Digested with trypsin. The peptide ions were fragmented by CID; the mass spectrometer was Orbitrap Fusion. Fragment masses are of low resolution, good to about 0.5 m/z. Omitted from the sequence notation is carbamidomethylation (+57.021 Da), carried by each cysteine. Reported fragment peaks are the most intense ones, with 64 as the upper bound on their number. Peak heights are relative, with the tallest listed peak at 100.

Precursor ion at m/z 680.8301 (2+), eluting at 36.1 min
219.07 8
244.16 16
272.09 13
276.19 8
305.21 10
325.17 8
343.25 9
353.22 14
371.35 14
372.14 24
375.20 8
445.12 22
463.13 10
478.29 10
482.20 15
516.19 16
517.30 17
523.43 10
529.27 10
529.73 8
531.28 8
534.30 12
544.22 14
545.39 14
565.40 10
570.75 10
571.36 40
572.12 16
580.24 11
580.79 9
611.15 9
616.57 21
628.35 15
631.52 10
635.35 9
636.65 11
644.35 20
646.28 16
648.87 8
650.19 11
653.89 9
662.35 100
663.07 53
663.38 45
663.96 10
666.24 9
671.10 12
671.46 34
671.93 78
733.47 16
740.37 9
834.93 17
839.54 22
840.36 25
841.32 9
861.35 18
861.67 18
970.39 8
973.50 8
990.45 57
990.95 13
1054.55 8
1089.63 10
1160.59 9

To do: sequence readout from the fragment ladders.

The precursor, m/z 680.8301 with charge state 2+, has neutral mass 1359.646 Da.

y series | from C-terminus | start H2O + H+ (19.018):
y2 276.19: +257.17 = a gap (could be A + W, or C(+57.02) + P, or E + K/Q, or R + T, in either order)
y3 375.20: +99.01 = V
y5 517.30: +142.10 = possibly A + A
y6 646.28: +128.98 = E
y7 733.47: +87.19 = S
y8 861.35: +127.88 = K/Q
y9 990.45: +129.10 = E
y10 1089.63: +99.18 = V
y11 1160.59: +70.96 = A
Delta mass, final y ion to intact peptide (MH+): 200.06 = a gap (could be A + E, or L/I + S, or T + V, in either order)

b series, N-terminal end first, starting from the mass of a proton (1.007):
b? 272.09: +271.08 = a gap (could be D + R, in either order)
b? 371.35: +99.26 = V
b? 628.35: +257.00 = a gap (could be A + W, or C(+57.02) + P, or E + K/Q, or R + T, in either order)

Reading, N- to C-terminus: [200.06]AVE(K/Q)SE[142.10]V[257.17] (unresolved stretches are given as masses).

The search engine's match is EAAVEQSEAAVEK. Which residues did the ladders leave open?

The gap of 200.06 is EA, calculated 200.080.
The gap of 142.10 is AA, calculated 142.074.
The gap of 257.17 is EK, calculated 257.138.
Its calculated mass is 1359.652 Da, and the precursor gives 1359.646.

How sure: 99%
Peak labels:
- a3, 244.16
- b3, 272.09
- y2, 276.19
- a4, 343.25
- b4-H2O, 353.22
- b4, 371.35
- y3, 375.20
- b5-H2O, 482.20
- y5, 517.30
- y11²⁺, 580.79
- y12²⁺, 616.57
- b6, 628.35
- y6, 646.28
- parent-H2O²⁺, 671.93
- y7, 733.47
- y8, 861.35
- y9, 990.45
- y10, 1089.63
- y11, 1160.59